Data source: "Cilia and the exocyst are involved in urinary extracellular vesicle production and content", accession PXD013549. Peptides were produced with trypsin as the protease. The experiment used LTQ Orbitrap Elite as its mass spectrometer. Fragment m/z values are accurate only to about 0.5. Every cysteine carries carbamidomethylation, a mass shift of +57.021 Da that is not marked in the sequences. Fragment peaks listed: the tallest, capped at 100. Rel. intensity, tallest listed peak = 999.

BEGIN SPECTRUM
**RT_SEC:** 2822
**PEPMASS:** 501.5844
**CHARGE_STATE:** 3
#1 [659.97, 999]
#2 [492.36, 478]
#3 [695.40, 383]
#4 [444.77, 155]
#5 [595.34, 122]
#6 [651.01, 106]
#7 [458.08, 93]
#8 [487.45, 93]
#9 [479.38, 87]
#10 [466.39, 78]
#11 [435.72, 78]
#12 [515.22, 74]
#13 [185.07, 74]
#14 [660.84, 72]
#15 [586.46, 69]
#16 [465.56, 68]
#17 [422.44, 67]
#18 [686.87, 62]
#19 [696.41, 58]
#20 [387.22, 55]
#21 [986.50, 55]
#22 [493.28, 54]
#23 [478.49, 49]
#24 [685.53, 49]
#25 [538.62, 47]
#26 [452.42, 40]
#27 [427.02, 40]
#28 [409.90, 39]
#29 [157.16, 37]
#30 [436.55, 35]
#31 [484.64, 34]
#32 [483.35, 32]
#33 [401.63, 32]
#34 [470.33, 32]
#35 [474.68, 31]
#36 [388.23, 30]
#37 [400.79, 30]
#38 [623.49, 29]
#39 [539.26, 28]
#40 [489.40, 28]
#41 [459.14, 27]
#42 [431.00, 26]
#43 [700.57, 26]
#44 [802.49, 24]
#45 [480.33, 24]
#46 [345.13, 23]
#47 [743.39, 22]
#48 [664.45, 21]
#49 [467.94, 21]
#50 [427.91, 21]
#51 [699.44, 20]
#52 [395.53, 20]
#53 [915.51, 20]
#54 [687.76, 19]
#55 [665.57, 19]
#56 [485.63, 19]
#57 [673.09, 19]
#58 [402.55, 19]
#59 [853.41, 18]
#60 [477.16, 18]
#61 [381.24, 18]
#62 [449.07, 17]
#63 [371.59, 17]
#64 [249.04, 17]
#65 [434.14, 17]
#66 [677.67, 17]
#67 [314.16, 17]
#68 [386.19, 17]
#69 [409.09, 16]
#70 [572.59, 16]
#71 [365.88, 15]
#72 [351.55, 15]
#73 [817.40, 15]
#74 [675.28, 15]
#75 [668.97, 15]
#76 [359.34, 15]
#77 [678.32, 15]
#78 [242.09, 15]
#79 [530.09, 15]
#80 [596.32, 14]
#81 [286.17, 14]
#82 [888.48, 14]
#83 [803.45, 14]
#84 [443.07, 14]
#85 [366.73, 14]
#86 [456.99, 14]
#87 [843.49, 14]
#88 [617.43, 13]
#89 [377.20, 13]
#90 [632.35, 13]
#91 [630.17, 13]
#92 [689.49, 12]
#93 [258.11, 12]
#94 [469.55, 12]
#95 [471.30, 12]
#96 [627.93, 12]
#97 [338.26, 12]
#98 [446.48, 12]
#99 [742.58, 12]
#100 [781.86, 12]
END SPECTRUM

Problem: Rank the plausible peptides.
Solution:
- LAELEEEGEAREK - firm, 99%

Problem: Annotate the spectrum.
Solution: y7²⁺ 409.90, y10²⁺ 595.34, y11²⁺ 659.97, y12²⁺ 695.40, b2 185.07, b6 685.53, y11-H2O²⁺ 651.01, y12-H2O³⁺ 458.08, a2 157.16

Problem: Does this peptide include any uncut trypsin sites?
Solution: The chain stayed uncut after R11, which makes 1.

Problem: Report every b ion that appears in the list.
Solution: b2 and b6.